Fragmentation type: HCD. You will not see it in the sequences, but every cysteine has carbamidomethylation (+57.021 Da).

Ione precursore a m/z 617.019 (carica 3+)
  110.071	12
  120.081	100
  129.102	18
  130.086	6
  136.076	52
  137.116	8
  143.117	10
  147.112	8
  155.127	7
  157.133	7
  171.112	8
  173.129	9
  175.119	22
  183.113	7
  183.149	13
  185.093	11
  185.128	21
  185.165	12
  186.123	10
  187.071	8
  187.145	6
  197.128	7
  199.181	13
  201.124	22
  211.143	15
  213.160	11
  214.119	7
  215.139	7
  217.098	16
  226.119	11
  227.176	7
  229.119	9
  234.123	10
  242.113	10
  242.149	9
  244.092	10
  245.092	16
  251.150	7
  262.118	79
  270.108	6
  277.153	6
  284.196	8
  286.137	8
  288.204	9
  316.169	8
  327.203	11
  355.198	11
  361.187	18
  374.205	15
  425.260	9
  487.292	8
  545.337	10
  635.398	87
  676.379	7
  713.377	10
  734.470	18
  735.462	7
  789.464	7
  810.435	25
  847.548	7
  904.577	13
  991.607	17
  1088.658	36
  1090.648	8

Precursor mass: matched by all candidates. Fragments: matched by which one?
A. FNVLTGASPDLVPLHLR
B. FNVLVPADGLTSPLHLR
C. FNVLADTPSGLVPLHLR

FNVLADTPSGLVPLHLR, labeled C. Matched b and y ions per candidate: 8 for A, 6 for B and 11 for C.

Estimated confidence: 0.99
Peak identities: 110.071 (immonium H) | 120.081 (immonium F) | 143.117 (internal GL-CO) | 157.133 (internal LA-CO) | 171.112 (internal GL) | 175.119 (y_1) | 183.149 (internal PL-CO) | 185.093 (internal PS) | 185.128 (internal LA) | 185.165 (internal VL-CO) | 186.123 (internal NV-CO) | 187.071 (internal AD) | 197.128 (internal VP) | 211.143 (internal PL) | 213.160 (internal VL) | 214.119 (internal NV) | 234.123 (a_2) | 242.113 (internal PSG) | 245.092 (b_2-NH3) | 251.150 (internal LH) | 262.118 (b_2) | 284.196 (internal VLA) | 286.137 (internal TPS) | 288.204 (y_2) | 327.203 (internal NVL) | 355.198 (internal PSGL) | 361.187 (b_3) | 425.260 (y_3) | 635.398 (y_5) | 734.470 (y_6) | 847.548 (y_7) | 904.577 (y_8) | 991.607 (y_9) | 1088.658 (y_10)